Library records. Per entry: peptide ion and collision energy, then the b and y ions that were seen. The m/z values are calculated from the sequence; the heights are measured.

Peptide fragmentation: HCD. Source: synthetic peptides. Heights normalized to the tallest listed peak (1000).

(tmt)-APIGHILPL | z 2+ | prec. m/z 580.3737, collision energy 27
229.155=710 <y2>;301.207=10 <b1>;342.239=140 <y3>;353.216=610 <b5(2+)>;409.758=1000 <b6(2+)>;466.300=900 <b7(2+)>;
511.344=10 <b3>;514.826=20 <b8(2+)>;568.366=40 <b4>;705.424=80 <b5>;818.509=130 <b6>;931.593=310 <b7>

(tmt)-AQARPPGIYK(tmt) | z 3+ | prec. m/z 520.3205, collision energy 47
301.207=660 <b1>;328.706=130 <b4(2+)>;355.226=20 <y4(2+)>;376.276=660 <y1>;377.232=20 <b5(2+)>;403.752=110 <y5(2+)>;
429.266=1000 <b2>;452.279=160 <y6(2+)>;454.269=90 <b7(2+)>;500.303=530 <b3>;510.811=40 <b8(2+)>;539.339=690 <y2>;
565.848=20 <y8(2+)>;592.343=20 <b9(2+)>;629.877=30 <y9(2+)>;652.423=110 <y3>;656.404=50 <b4>;709.445=280 <y4>;
806.497=300 <y5>;903.550=190 <y6>;907.531=20 <b7>;1020.615=10 <b8>

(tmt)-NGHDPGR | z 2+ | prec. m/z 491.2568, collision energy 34
175.119=90 <y1>;327.164=10 <b4(2+)>;329.193=1000 <y3>;344.213=30 <b1>;401.235=20 <b2>;538.294=30 <b3>;
653.320=640 <b4>

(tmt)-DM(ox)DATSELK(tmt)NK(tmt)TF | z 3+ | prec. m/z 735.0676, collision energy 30
345.197=1000 <b1>;492.233=42 <b2>;548.350=250 <y5(2+)>;604.892=958 <y6(2+)>;607.260=583 <b3>;624.392=250 <y3>;
669.413=167 <y7(2+)>;678.297=42 <b4>;712.929=667 <y8(2+)>;733.384=208 <b9(2+)>;738.435=375 <y4>;763.453=167 <y9(2+)>;
798.972=1000 <y10(2+)>;856.485=167 <y11(2+)>;930.003=83 <y12(2+)>;995.419=83 <b7>;1095.693=83 <y5>

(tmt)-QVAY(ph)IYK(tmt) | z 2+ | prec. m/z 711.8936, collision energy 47
358.229=1000 <b1>;376.276=310 <y1>;457.297=380 <b2>;528.334=390 <b3>;539.339=200 <y2>;652.423=70 <y3>;
771.364=100 <b4>;884.448=10 <b5>;966.490=10 <y5>

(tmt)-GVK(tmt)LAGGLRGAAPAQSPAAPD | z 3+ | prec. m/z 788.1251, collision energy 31
231.098=1000 <y2>;302.135=130 <y3>;386.260=10 <b2>;428.805=10 <b4(2+)>;464.323=10 <b5(2+)>;470.225=60 <y5>;
557.257=10 <y6>;655.937=20 <b9(2+)>;719.967=20 <b11(2+)>;743.518=10 <b3>;755.485=80 <b12(2+)>;804.011=10 <b13(2+)>;
839.530=90 <b14(2+)>;903.559=270 <b15(2+)>;947.075=350 <b16(2+)>;995.602=20 <b17(2+)>;1031.120=260 <b18(2+)>;1066.639=260 <b19(2+)>

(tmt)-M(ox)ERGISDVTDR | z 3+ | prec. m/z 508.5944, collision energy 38
175.119=1000 <y1>;391.194=91 <y3>;490.262=636 <y4>;509.767=182 <y9(2+)>;517.761=364 <b7(2+)>;574.289=182 <y10(2+)>;
605.289=182 <y5>;675.332=91 <b10(2+)>;692.321=364 <y6>;862.427=91 <y8>

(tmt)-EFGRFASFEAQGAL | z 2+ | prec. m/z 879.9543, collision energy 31
132.102=100 <y1>;203.139=50 <y2>;260.160=30 <y3>;359.213=160 <b1>;388.219=70 <y4>;459.256=30 <y5>;
506.281=30 <b2>;512.774=40 <b7(2+)>;586.309=50 <b8(2+)>;588.299=10 <y6>;650.830=500 <b9(2+)>;686.348=260 <b10(2+)>;
719.404=50 <b4>;750.378=860 <b11(2+)>;778.888=1000 <b12(2+)>;814.407=840 <b13(2+)>;866.472=30 <b5>;937.509=30 <b6>;
1024.541=20 <b7>;1171.610=30 <b8>;1253.627=30 <y12>;1300.652=100 <b9>;1371.689=80 <b10>;1400.696=70 <y13>;
1499.748=30 <b11>;1556.770=20 <b12>

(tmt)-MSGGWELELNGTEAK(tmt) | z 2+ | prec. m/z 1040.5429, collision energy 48
361.211=1000 <b1>;376.276=560 <y1>;447.313=440 <y2>;448.243=490 <b2>;505.264=470 <b3>;562.286=920 <b4>;
576.355=110 <y3>;677.403=50 <y4>;734.425=90 <y5>;748.365=440 <b5>;848.468=50 <y6>;877.408=700 <b6>;
961.552=30 <y7>;990.492=130 <b7>;1119.534=140 <b8>